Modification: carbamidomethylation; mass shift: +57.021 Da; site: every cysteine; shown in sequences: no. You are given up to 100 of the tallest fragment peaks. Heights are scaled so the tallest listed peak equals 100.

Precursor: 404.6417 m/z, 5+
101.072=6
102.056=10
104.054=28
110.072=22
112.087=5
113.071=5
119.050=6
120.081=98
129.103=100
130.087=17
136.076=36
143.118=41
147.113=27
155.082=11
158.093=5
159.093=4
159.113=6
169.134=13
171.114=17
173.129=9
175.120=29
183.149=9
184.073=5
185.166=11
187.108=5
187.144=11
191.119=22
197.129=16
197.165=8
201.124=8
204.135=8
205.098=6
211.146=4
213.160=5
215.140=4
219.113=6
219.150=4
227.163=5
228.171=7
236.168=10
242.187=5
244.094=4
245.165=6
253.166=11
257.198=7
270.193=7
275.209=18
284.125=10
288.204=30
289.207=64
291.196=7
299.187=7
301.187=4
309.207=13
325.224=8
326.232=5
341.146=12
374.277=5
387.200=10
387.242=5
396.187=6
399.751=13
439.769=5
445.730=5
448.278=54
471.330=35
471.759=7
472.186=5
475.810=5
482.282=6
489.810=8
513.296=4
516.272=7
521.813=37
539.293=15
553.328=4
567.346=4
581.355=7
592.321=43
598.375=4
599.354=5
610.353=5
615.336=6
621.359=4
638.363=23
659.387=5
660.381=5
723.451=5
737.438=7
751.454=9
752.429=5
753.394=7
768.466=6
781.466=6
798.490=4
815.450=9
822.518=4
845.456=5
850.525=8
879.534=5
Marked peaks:
  147.113 y1
  275.209 y2
  374.277 y3
  471.330 y4
  236.168 y4++
  659.387 y6
  845.456 y8
  471.759 y9++
  213.160 b2
  638.363 b6
  737.438 b7
  489.810 b9++
  129.103 y1-H2O
  130.087 y1-NH3
  257.198 y2-H2O
  253.166 b5-H2O++
  185.166 a2
  102.056 imm E
  104.054 imm M
  112.087 imm R-NH3
Putative peptide: VLRPGDVLKVPGEGMPVKK
Confidence in the match: 99%
Chemical formula: C91H159N25O24S; Precursor error: +0.5 ppm; Matched intensity: 27%; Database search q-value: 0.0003; Measured neutral mass: 2018.172 Da; Order not fixed by the main ion series: V1-L2, R3-D6, L8-K9, G12-E13, G14-M15

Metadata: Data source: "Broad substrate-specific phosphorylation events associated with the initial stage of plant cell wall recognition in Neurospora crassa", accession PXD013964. The sample under study is from Neurospora crassa. Sample details: strain: FGSC 2489; genotype: wild type; medium: Vogel's salts, pre-grown on 2% sucrose; treatment: D-xylose; dose: 2 mM; time: 2 minute. The digestion used trypsin. The mass spectrometer used for acquisition was Q Exactive.